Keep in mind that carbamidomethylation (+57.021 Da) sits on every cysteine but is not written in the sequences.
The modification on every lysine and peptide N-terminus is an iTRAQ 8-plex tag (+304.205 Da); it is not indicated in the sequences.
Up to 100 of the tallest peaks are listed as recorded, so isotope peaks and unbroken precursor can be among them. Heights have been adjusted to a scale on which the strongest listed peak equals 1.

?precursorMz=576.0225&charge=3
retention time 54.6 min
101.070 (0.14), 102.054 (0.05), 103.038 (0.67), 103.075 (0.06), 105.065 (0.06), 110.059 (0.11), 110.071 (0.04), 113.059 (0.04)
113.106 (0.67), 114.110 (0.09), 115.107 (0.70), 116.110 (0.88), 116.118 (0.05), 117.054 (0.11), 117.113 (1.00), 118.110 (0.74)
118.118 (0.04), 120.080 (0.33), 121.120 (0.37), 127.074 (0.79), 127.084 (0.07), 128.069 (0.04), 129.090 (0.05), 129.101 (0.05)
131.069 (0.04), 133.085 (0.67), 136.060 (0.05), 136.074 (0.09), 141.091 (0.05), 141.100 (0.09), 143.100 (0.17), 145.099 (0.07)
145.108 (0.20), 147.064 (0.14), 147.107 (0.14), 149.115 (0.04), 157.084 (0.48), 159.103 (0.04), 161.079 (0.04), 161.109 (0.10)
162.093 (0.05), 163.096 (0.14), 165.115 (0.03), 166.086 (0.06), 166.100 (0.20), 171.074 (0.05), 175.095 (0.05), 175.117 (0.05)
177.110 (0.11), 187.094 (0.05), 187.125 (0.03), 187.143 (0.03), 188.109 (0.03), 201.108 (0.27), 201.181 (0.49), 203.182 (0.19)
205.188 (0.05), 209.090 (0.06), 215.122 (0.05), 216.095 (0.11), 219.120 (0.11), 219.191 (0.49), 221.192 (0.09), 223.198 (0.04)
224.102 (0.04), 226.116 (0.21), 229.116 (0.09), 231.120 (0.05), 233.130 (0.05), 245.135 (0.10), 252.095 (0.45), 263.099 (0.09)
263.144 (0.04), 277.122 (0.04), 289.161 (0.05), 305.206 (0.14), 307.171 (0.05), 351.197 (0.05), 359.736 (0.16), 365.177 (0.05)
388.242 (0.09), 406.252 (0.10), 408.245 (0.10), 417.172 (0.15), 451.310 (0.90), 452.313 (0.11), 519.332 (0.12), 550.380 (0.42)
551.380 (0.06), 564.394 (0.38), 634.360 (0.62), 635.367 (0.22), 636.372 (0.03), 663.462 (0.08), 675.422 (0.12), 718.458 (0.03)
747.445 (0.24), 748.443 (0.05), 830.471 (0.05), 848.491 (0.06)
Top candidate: TLDLTSQLVK, probability 0.99
Modified residues: only the fixed ones
Matched intensity: 44%
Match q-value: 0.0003
Neutral mass: 1725.046 Da
Assignments:
451.310: y1
550.380: y2
663.462: y3
406.252: b1
519.332: b2
634.360: b3
747.445: b4
848.491: b5
830.471: b5-H2O
101.070: imm(Q)
305.206: whole tag
113.106: reporter
114.110: reporter
115.107: reporter
116.110: reporter
116.118: reporter
117.113: reporter
118.110: reporter
118.118: reporter
121.120: reporter
452.313: y1 iso1
551.380: y2 iso1
635.367: b3 iso1
636.372: b3 iso2
748.443: b4 iso1

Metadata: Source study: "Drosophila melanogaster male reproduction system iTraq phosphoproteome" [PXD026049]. Source organism: Drosophila melanogaster. Recorded for this sample: material: male reproductive system (testis, accessory gland, ejaculatory duct, ejaculatory bulb); extract: TiO2 phosphopeptide enrichment; mixed conditions: Wolbachia wMel-infected and uninfected males, 3 replicates each. Protease for the digest: trypsin. Mass spectrometer: Q Exactive HF. Fragmentation method: HCD.